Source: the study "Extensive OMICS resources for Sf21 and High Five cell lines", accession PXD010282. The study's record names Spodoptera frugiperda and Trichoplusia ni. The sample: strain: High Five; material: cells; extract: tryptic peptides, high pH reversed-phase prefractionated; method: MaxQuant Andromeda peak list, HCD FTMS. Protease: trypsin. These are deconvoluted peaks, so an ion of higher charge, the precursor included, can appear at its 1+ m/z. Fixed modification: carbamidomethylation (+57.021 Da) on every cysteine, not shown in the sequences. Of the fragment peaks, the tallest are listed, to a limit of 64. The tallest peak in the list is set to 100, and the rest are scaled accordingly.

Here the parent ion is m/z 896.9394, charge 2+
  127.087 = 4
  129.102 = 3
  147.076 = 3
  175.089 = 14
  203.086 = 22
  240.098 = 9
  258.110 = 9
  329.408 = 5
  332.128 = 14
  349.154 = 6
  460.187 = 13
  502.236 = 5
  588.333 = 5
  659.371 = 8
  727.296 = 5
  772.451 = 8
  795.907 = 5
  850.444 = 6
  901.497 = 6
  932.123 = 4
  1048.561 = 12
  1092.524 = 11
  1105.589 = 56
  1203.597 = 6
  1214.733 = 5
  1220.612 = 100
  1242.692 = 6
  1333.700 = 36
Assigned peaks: 588.333: y5 | 659.371: y6 | 772.451: y7 | 901.497: y8 | 1048.561: y9 | 1105.589: y10 | 1220.612: y11 | 1333.700: y12 | 795.907: y14++ | 203.086: b2 | 332.128: b3 | 460.187: b4 | 129.102: y1-H2O | 1203.597: y11-NH3 | 175.089: a2 | 240.098: EQ-H2O internal | 258.110: EQ internal | 502.236: MEQL internal
Possible identities:
1) AMEQLN[+0.9840]GFELAGRPMK (high)
Modified residues: deamidation on N6
Elemental formula: C77H125N21O24S2
Calculated monoisotopic mass: 1791.8648 Da
Error: -0.3 ppm
Observed mass: 1791.864 Da
Residues the ladder does not order: A1-M2, G12-K16